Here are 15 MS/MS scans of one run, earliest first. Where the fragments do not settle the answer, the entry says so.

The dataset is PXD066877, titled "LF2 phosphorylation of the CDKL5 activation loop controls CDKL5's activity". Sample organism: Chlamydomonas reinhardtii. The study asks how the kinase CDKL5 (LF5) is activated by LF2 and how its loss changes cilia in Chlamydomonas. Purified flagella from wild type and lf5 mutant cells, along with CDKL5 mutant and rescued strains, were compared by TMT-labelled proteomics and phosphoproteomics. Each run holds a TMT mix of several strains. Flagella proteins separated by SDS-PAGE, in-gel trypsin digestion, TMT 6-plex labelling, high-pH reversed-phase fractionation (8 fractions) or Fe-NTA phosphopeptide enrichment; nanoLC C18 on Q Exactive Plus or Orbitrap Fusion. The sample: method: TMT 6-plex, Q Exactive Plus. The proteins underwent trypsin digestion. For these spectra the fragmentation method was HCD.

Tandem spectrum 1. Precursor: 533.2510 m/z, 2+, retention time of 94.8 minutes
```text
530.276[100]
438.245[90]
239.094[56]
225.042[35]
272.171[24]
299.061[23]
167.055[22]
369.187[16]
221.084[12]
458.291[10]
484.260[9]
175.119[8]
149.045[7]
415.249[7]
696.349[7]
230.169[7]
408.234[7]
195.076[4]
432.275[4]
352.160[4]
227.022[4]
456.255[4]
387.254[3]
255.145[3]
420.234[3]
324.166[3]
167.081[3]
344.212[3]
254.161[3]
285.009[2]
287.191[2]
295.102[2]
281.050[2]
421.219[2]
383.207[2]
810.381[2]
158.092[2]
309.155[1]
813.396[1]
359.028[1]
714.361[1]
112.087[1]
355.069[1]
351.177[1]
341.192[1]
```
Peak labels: 175.119 = y1+; 272.171 = y2+; 287.191 = b1+; 344.212 = b2+; 415.249 = b3+; 530.276 = b4+; 158.092 = y1-NH3+; 254.161 = y2-H2O+; 255.145 = y2-NH3+; 341.192 = y3-H3PO4+; 438.245 = y4-H3PO4+; 696.349 = b6-H3PO4+; 387.254 = a3+; 484.260 = precursor-H3PO4++; 112.087 = imm(R-NH3); 230.169 = tag ion
Top hit: [TMT6plex]-GGADPS[Phospho]PR
Probability correct: 99%
Matched intensity: 54%
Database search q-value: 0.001
Protein match: Protein kinase domain-containing protein (CHLRE_10g434500v5, A0A2K3DA31)
Order taken from the database: P5-S6

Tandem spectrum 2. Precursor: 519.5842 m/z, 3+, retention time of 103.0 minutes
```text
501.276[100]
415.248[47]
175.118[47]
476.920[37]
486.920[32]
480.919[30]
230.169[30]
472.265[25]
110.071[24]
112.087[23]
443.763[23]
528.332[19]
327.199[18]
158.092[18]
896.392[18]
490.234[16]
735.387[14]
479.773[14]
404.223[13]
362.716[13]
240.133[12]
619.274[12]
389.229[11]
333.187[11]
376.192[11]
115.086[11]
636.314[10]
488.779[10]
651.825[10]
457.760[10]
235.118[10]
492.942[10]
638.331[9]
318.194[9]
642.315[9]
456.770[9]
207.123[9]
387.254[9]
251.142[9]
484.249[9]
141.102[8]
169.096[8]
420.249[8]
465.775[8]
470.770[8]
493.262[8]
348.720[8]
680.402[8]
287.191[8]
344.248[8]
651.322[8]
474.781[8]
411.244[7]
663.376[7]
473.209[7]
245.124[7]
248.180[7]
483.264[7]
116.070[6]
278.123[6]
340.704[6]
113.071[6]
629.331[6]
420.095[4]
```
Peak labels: 175.118 = y1+; 376.192 = y4+; 490.234 = y5+; 619.274 = y6+; 287.191 = b1+; 415.248 = b2+; 528.332 = b3+; 158.092 = y1-NH3+; 245.124 = y2-NH3+; 473.209 = y5-NH3+; 387.254 = a2+; 486.920 = precursor-H3PO4+++; 112.087 = imm(R-NH3); 230.169 = tag ion
Top hit: [TMT6plex]-GQLSS[Phospho]RENGGSR
Probability correct: 55%
Next best: [TMT6plex]-GQLS[Phospho]SRENGGSR [45%]
Protein match: Tetratricopeptide repeat protein 29 (p44, A9ZPM1)

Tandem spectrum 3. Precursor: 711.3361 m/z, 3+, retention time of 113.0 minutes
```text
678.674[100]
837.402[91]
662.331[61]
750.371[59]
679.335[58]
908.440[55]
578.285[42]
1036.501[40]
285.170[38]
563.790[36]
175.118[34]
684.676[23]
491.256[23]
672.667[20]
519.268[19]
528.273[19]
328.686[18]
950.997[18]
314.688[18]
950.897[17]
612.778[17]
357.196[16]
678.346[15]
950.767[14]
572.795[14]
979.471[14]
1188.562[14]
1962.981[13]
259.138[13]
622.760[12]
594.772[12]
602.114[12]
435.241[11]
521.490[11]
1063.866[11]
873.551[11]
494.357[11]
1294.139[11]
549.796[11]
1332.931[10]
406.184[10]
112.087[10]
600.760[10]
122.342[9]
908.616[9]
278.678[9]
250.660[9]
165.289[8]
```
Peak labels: 175.118 = y1+; 491.256 = y5+; 578.285 = y6+; 679.335 = y7+; 750.371 = y8+; 837.402 = y9+; 908.440 = y10+; 979.471 = y11+; 1036.501 = y12+; 250.660 = b2++; 406.184 = b5++; 612.778 = b10++; 259.138 = y2-NH3+; 285.170 = b3-H3PO4++; 328.686 = b4-H3PO4++; 357.196 = b5-H3PO4++; 528.273 = b9-H3PO4++; 563.790 = b10-H3PO4++; 678.346 = b13-H3PO4++; 678.674 = precursor-H3PO4+++; 112.087 = imm(R-NH3)
Top hit: [TMT6plex]-RNS[Phospho]SGPSTGAASATSGSATR
Probability correct: 95%
Next best: [TMT6plex]-RNSS[Phospho]GPSTGAASATSGSATR [5%]
Matched intensity: 64%
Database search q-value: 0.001
Protein match: CFA20 domain-containing protein (CHLRE_06g309750v5, A0A2K3DRK1)
Order taken from the database: R1-N2, S3-G5, P6-T8, G16-T19

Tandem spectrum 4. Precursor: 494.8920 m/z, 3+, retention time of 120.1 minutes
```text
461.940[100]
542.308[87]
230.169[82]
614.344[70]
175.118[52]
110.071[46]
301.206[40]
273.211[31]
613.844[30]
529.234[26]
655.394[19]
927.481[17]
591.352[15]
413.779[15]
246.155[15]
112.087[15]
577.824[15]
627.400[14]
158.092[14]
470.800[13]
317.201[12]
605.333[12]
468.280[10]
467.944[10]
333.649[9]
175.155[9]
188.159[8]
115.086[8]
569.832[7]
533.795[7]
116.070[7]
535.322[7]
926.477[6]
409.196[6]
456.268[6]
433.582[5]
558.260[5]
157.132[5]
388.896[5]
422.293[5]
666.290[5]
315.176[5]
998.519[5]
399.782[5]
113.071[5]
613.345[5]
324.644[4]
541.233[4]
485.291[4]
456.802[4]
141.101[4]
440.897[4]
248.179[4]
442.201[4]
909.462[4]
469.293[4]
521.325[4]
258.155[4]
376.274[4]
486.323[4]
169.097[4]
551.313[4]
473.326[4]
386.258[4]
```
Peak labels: 175.118 = y1+; 317.201 = b1+; 485.291 = b3+; 542.308 = b4+; 655.394 = b5+; 158.092 = y1-NH3+; 258.155 = y2-CH4SO+; 386.258 = a2+; 627.400 = a5+; 110.071 = imm(H); 112.087 = imm(R-NH3); 230.169 = tag ion
Top hit: [TMT6plex]-SPAGLHS[Phospho]DSM[Oxidation]R
Probability correct: 85%
Next best: [TMT6plex]-SPAGLHSDS[Phospho]M[Oxidation]R [10%]
Matched intensity: 37%
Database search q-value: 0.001
Protein match: Fibrocystin-L (CHLRE_07g340450v5, A0A2K3DKH4)
Order taken from the database: P2-A3, H6-M10

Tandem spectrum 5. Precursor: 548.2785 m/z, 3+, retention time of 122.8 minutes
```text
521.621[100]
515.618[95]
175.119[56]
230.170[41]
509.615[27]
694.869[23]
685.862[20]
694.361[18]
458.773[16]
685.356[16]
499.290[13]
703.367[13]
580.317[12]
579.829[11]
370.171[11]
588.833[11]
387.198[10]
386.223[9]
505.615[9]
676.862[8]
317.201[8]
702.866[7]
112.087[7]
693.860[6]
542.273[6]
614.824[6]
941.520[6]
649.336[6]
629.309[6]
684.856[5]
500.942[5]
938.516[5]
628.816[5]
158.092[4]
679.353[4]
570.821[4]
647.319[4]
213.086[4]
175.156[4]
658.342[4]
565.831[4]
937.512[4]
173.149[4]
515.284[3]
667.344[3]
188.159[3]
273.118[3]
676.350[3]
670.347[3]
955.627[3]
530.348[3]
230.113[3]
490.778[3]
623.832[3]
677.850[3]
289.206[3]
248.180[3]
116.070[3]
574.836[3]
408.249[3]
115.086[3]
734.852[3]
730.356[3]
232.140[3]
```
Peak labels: 175.119 = y1+; 387.198 = y3+; 408.249 = y5++; 458.773 = y6++; 580.317 = y9++; 317.201 = b1+; 628.816 = b8++; 734.852 = b10++; 158.092 = y1-NH3+; 273.118 = y2-NH3+; 370.171 = y3-NH3+; 614.824 = y10-H3PO4++; 386.223 = b2-H3PO4+; 629.309 = b5-H3PO4+; 730.356 = b6-H3PO4+; 579.829 = b8-H3PO4++; 685.862 = b10-H3PO4++; 289.206 = a1+; 515.618 = precursor-H3PO4+++; 542.273 = precursor-H2O+++; 213.086 = int. PD; 530.348 = int. TAK[TMT6plex]; 112.087 = imm(R-NH3); 230.170 = tag ion
Top hit: [TMT6plex]-SS[Phospho]GGETAK[TMT6plex]PDR
Probability correct: 90%
Next best: [TMT6plex]-SSGGET[Phospho]AK[TMT6plex]PDR [5%]
Matched intensity: 49%
Protein match: Uncharacterized protein (CHLRE_12g495000v5, A0A2K3D1Z4)
Order taken from the database: G3-E5, A7-K8, P9-D10

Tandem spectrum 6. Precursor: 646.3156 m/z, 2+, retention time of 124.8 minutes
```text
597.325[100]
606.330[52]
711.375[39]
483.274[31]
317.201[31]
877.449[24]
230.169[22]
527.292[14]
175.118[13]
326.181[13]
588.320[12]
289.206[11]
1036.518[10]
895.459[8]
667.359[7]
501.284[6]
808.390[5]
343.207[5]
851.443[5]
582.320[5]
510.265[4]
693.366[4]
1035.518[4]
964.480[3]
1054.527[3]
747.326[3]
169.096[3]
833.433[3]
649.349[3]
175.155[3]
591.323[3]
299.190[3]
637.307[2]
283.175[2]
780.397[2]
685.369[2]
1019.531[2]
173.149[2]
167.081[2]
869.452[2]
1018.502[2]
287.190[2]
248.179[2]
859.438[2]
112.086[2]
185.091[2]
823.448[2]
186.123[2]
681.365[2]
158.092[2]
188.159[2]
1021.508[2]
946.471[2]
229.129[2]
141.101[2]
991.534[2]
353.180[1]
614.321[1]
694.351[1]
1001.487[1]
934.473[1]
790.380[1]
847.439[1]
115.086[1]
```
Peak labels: 175.118 = y1+; 343.207 = y3+; 527.292 = y5+; 614.321 = y6+; 711.375 = y7+; 317.201 = b1+; 158.092 = y1-NH3+; 229.129 = y2-NH3+; 326.181 = y3-NH3+; 510.265 = y5-NH3+; 693.366 = y7-H2O+; 694.351 = y7-NH3+; 780.397 = y8-H3PO4+; 877.449 = y9-H3PO4+; 483.274 = b3-H3PO4+; 667.359 = b5-H3PO4+; 747.326 = b5-H2O+; 851.443 = b7-H3PO4+; 1019.531 = b9-H3PO4+; 289.206 = a1+; 597.325 = precursor-H3PO4++; 637.307 = precursor-H2O++; 141.101 = int. PA-CO; 167.081 = int. PS-H2O; 169.096 = int. PA; 185.091 = int. PS; 353.180 = int. PSPA; 112.086 = imm(R-NH3); 230.169 = tag ion
Top hit: [TMT6plex]-SPS[Phospho]PSPSPAR
Probability correct: 95%
Matched intensity: 69%
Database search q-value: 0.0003
Protein match: Uncharacterized protein (CHLRE_02g091900v5, A0A2K3E1D8)
Order taken from the database: P2-S3, P6-S7, P8-A9

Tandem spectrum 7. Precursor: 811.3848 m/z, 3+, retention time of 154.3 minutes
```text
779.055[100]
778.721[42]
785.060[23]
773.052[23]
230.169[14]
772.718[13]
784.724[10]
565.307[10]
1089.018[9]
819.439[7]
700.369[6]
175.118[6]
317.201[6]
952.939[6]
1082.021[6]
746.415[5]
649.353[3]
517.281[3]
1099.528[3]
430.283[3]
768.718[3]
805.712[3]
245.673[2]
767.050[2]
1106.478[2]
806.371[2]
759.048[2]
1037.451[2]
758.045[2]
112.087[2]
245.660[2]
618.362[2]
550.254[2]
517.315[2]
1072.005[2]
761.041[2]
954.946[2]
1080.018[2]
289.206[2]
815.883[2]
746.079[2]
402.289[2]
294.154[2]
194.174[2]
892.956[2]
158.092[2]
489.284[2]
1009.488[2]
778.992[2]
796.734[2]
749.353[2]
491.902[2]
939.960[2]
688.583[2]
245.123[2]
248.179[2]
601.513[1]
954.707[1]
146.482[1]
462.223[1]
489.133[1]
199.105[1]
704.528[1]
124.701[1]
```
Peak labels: 175.118 = y1+; 550.254 = y6+; 749.353 = y9+; 806.371 = y10+; 1037.451 = y13+; 317.201 = b1+; 430.283 = b2+; 517.315 = b3+; 618.362 = b4+; 819.439 = b7+; 565.307 = b10++; 158.092 = y1-NH3+; 245.123 = y2-NH3+; 1106.478 = y14-H3PO4+; 952.939 = y23-H3PO4++; 1009.488 = y24-H3PO4++; 649.353 = b12-H3PO4++; 892.956 = b19-H3PO4++; 289.206 = a1+; 402.289 = a2+; 778.721 = precursor-H3PO4+++; 805.712 = precursor-NH3+++; 112.087 = imm(R-NH3); 230.169 = tag ion; 779.055 = precursor-H3PO4+++ isotope
Top hit: [TMT6plex]-SISTSGGPGRVS[Phospho]SGSGGAASGGSSR
Probability correct: 95%
Matched intensity: 60%
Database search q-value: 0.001
Protein match: Cyclic nucleotide-binding domain-containing protein (CHLRE_08g367950v5, A0A2K3DH11)
Order taken from the database: S5-G7, P8-R10, V11-S12, S13-S15, G17-A19, S20-S24

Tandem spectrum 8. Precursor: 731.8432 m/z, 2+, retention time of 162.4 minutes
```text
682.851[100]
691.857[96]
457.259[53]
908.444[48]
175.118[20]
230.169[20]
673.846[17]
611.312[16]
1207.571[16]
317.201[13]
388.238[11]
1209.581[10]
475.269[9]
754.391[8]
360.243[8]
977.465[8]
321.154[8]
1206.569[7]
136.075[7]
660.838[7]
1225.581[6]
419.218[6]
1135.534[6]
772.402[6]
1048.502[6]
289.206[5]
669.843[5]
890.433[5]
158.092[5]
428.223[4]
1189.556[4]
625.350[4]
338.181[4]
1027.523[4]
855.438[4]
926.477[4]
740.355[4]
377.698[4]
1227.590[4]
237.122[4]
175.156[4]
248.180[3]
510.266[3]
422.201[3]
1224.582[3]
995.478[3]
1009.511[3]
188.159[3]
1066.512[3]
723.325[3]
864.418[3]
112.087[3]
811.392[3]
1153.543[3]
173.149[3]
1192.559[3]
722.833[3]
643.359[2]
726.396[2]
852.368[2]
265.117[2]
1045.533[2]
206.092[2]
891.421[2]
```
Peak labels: 175.118 = y1+; 338.181 = y2+; 510.266 = y4+; 611.312 = y5+; 740.355 = y6+; 811.392 = y7+; 908.444 = y8+; 317.201 = b1+; 388.238 = b2+; 723.325 = b5+; 852.368 = b6+; 158.092 = y1-NH3+; 321.154 = y2-NH3+; 422.201 = y3-NH3+; 890.433 = y8-H2O+; 891.421 = y8-NH3+; 977.465 = y9-H3PO4+; 1048.502 = y10-H3PO4+; 457.259 = b3-H3PO4+; 625.350 = b5-H3PO4+; 754.391 = b6-H3PO4+; 855.438 = b7-H3PO4+; 926.477 = b8-H3PO4+; 1027.523 = b9-H3PO4+; 289.206 = a1+; 360.243 = a2+; 682.851 = precursor-H3PO4++; 722.833 = precursor-H2O++; 237.122 = int. TY-CO; 265.117 = int. TY; 112.087 = imm(R-NH3); 136.075 = imm(Y); 230.169 = tag ion
Top hit: [TMT6plex]-SAS[Phospho]PAETATYR
Probability correct: 99%
Matched intensity: 61%
Protein match: Uncharacterized protein (CHLRE_01g034500v5, A0A2K3E742)
Order taken from the database: A8-T9

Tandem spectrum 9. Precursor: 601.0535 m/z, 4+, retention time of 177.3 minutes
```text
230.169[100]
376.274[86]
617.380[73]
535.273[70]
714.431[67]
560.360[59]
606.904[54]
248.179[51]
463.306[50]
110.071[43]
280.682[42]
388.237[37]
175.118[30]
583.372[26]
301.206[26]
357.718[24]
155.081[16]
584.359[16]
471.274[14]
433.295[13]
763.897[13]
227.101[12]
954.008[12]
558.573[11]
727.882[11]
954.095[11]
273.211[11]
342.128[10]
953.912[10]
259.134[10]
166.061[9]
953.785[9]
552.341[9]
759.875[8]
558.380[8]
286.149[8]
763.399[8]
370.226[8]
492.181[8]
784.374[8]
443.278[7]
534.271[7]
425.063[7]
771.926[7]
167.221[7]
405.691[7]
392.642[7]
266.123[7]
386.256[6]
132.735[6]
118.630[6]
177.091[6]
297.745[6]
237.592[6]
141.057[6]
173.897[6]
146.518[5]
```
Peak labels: 376.274 = y1+; 463.306 = y2+; 560.360 = y3+; 280.682 = y3++; 617.380 = y4+; 714.431 = y5+; 357.718 = y5++; 763.399 = y10++; 301.206 = b1+; 388.237 = b2+; 535.273 = b3+; 771.926 = y11-H3PO4++; 370.226 = b2-H2O+; 471.274 = b3-CH4SO+; 759.875 = b10-H3PO4++; 273.211 = a1+; 155.081 = int. PG; 227.101 = int. PE; 342.128 = int. PED; 230.169 = tag ion; 763.897 = y10++ isotope
Top hit: [TMT6plex]-ASM[Oxidation]PEDS[Phospho]SK[TMT6plex]EAPGPSK[TMT6plex]
Probability correct: 65%
Next best: [TMT6plex]-ASM[Oxidation]PEDSS[Phospho]K[TMT6plex]EAPGPSK[TMT6plex] [35%]
Protein match: Dynein regulatory complex subunit 2 (DRC2, A8JB22)

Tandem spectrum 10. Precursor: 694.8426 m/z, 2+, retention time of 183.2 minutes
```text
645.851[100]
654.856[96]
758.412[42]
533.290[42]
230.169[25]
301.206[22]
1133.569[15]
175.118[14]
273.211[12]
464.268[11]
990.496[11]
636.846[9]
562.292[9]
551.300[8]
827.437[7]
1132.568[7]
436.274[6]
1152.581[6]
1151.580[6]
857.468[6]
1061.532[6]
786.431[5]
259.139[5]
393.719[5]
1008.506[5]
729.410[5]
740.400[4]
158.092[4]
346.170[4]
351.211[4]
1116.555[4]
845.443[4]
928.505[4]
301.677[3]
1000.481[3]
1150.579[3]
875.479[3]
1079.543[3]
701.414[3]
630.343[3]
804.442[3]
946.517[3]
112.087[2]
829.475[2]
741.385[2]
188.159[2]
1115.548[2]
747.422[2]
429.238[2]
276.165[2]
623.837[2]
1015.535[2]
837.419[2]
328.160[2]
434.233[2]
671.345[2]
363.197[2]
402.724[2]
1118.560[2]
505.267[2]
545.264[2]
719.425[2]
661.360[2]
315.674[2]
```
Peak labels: 175.118 = y1+; 276.165 = y2+; 363.197 = y3+; 434.233 = y4+; 505.267 = y5+; 562.292 = y6+; 661.360 = y7+; 758.412 = y8+; 301.206 = b1+; 464.268 = b2+; 158.092 = y1-NH3+; 259.139 = y2-NH3+; 346.170 = y3-NH3+; 545.264 = y6-NH3+; 740.400 = y8-H2O+; 741.385 = y8-NH3+; 827.437 = y9-H3PO4+; 990.496 = y10-H3PO4+; 533.290 = b3-H3PO4+; 630.343 = b4-H3PO4+; 729.410 = b5-H3PO4+; 786.431 = b6-H3PO4+; 857.468 = b7-H3PO4+; 928.505 = b8-H3PO4+; 1015.535 = b9-H3PO4+; 273.211 = a1+; 436.274 = a2+; 645.851 = precursor-H3PO4++; 112.087 = imm(R-NH3); 230.169 = tag ion
Top hit: [TMT6plex]-AYS[Phospho]PVGAASTR
Probability correct: 99%
Matched intensity: 62%
Protein match: Uncharacterized protein (CHLRE_11g475600v5, A0A2K3D8B9)
Order taken from the database: none

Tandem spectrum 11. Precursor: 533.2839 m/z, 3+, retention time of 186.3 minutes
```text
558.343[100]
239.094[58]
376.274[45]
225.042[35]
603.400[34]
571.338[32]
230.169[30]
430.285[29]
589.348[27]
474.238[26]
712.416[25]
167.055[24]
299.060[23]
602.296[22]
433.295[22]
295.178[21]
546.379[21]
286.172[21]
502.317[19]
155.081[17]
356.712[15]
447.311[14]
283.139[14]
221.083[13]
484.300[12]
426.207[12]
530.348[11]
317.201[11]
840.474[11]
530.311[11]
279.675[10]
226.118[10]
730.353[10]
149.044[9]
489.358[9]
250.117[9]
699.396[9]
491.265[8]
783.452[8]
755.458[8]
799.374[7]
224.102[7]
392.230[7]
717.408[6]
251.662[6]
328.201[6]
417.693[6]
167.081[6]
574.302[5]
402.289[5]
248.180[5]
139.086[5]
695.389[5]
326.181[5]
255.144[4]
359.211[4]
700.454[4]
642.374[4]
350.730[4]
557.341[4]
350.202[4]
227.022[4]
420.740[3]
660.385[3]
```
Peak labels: 376.274 = y1+; 433.295 = y2+; 317.201 = b1+; 430.285 = b2+; 558.343 = b3+; 712.416 = b5+; 783.452 = b6+; 840.474 = b7+; 502.317 = y3-H3PO4+; 251.662 = y3-H3PO4++; 589.348 = y4-H3PO4+; 295.178 = y4-H3PO4++; 660.385 = y5-H3PO4+; 717.408 = y6-H3PO4+; 359.211 = y6-H3PO4++; 695.389 = b5-NH3+; 402.289 = a2+; 530.348 = a3+; 755.458 = a6+; 226.118 = int. PGA; 283.139 = int. QPG; 230.169 = tag ion
Top hit: [TMT6plex]-SLQPGAGASS[Phospho]GK[TMT6plex]
Probability correct: 95%
Matched intensity: 44%
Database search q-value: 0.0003
Protein match: Presenilin (CHLRE_02g078858v5, A0A2K3E0E4)
Order taken from the database: P4-G5, A8-S10

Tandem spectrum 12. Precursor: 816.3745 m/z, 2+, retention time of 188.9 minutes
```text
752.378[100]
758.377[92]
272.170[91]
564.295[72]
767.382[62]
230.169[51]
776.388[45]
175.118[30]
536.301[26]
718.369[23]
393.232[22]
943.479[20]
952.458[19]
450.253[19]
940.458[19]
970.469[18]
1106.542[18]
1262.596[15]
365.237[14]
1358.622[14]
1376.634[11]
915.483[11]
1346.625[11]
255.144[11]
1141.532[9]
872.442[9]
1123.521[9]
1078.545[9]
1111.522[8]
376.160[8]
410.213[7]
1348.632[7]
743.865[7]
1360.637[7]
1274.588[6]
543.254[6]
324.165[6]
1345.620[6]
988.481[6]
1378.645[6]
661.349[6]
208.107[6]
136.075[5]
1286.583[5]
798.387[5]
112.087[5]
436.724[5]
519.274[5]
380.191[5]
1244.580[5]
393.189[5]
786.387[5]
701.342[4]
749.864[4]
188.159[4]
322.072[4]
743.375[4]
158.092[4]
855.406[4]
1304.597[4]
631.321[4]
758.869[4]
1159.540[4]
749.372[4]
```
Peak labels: 175.118 = y1+; 272.170 = y2+; 393.232 = b1+; 450.253 = b2+; 564.295 = b3+; 661.349 = b4+; 718.369 = b5+; 872.442 = b7+; 943.479 = b8+; 1106.542 = b9+; 158.092 = y1-NH3+; 255.144 = y2-NH3+; 970.469 = y10-H3PO4+; 1141.532 = y12-H3PO4+; 701.342 = b5-NH3+; 1262.596 = b11-H3PO4+; 365.237 = a1+; 536.301 = a3+; 915.483 = a8+; 1078.545 = a9+; 767.382 = precursor-H3PO4++; 380.191 = int. PGPGA; 543.254 = int. PGPGAY; 112.087 = imm(R-NH3); 136.075 = imm(Y); 230.169 = tag ion
Top hit: [TMT6plex]-YGNPGPGAYSS[Phospho]PR
Probability correct: 95%
Matched intensity: 54%
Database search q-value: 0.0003
Protein match: Uncharacterized protein (CHLRE_12g517050v5, A8J6A9)
Order taken from the database: P6-G7, S10-S11

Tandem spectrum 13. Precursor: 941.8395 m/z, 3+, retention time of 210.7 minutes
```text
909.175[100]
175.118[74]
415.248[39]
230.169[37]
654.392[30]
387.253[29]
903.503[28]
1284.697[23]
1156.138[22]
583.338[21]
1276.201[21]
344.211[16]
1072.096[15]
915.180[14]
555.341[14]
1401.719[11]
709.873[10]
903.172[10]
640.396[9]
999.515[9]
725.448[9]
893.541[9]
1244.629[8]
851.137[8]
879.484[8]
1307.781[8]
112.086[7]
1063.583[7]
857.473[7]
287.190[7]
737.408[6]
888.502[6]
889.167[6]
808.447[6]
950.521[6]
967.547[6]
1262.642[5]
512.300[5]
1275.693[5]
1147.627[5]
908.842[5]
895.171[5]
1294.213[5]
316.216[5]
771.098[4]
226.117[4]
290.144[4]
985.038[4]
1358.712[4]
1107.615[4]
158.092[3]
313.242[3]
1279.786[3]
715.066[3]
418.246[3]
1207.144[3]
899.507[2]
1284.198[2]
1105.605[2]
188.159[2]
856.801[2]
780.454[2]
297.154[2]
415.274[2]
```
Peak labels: 175.118 = y1+; 290.144 = y2+; 999.515 = y11+; 287.190 = b1+; 344.211 = b2+; 415.248 = b3+; 512.300 = b4+; 583.338 = b5+; 737.408 = b7+; 808.447 = b8+; 879.484 = b9+; 950.521 = b10+; 1307.781 = b11+; 654.392 = b11++; 158.092 = y1-NH3+; 709.873 = y15-H3PO4++; 888.502 = y16-H3PO4++; 1072.096 = y21-H3PO4++; 1107.615 = y22-H3PO4++; 1156.138 = y23-H3PO4++; 1105.605 = b22-H3PO4++; 1276.201 = b25-H3PO4++; 316.216 = a2+; 387.253 = a3+; 555.341 = a5+; 780.454 = a8+; 1279.786 = a11+; 909.175 = precursor-H3PO4+++; 226.117 = int. GAP; 297.154 = int. GAPA; 725.448 = int. PGAAAK[TMT6plex]; 112.086 = imm(R-NH3); 230.169 = tag ion
Top hit: [TMT6plex]-GGAPAPGAAAK[TMT6plex]PPS[Phospho]RGGPAGGSILDR
Probability correct: 95%
Matched intensity: 72%
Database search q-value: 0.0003
Protein match: Uncharacterized protein (CHLRE_07g350350v5, A8IU61)
Order taken from the database: P6-G7, P12-R15, G16-L24

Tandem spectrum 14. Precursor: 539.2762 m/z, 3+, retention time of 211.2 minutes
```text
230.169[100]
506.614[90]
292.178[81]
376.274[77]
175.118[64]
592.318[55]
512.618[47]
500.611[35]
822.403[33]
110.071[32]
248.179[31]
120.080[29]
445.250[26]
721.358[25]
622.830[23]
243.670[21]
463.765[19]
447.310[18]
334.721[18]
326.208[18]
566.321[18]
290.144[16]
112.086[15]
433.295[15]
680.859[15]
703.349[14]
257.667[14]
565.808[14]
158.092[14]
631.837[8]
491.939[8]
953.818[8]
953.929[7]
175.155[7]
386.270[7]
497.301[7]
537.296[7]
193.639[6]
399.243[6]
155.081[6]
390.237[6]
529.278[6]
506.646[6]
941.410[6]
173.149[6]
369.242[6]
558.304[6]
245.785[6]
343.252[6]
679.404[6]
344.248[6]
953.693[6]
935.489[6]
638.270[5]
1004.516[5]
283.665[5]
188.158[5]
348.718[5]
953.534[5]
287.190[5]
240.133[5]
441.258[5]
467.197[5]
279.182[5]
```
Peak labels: 175.118 = y1+; 445.250 = y4+; 592.318 = y5+; 721.358 = y6+; 822.403 = y7+; 935.489 = y8+; 386.270 = b1+; 193.639 = b1++; 257.667 = b2++; 158.092 = y1-NH3+; 703.349 = y6-H2O+; 1004.516 = y9-H3PO4+; 497.301 = b2-NH3+; 292.178 = b3-H3PO4++; 348.718 = b4-H3PO4++; 399.243 = b5-H3PO4++; 463.765 = b6-H3PO4++; 537.296 = b7-H3PO4++; 565.808 = b8-H3PO4++; 622.830 = b9-H3PO4++; 506.614 = precursor-H3PO4+++; 112.086 = imm(R-NH3); 120.080 = imm(F); 230.169 = tag ion
Top hit: [TMT6plex]-RQS[Phospho]LTEFGNVR
Probability correct: 99%
Matched intensity: 56%
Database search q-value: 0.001
Protein match: Uncharacterized protein (CHLRE_05g247350v5, A0A2K3DS29)
Order taken from the database: G8-V10

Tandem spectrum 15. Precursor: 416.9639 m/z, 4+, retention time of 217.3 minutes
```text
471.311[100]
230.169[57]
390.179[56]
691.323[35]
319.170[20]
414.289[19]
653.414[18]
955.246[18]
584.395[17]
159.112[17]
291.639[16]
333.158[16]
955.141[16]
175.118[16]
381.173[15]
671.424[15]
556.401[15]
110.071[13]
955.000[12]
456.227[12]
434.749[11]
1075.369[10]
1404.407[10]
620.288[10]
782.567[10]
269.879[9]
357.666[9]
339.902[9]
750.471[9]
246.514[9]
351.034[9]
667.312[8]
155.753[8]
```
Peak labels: 175.118 = y1+; 319.170 = y3+; 456.227 = y4+; 414.289 = b2+; 471.311 = b3+; 584.395 = b4+; 671.424 = b5+; 291.639 = y6-H3PO4++; 653.414 = b5-H2O+; 556.401 = a4+; 110.071 = imm(H); 230.169 = tag ion
Top hit: [TMT6plex]-LAGLSVGGTS[Phospho]GHGSR
Probability correct: 95%
Matched intensity: 51%
Protein match: Uncharacterized protein (CHLRE_07g325751v5, A0A2K3DJH0)
Order taken from the database: L1-A2, V6-G11, G13-S14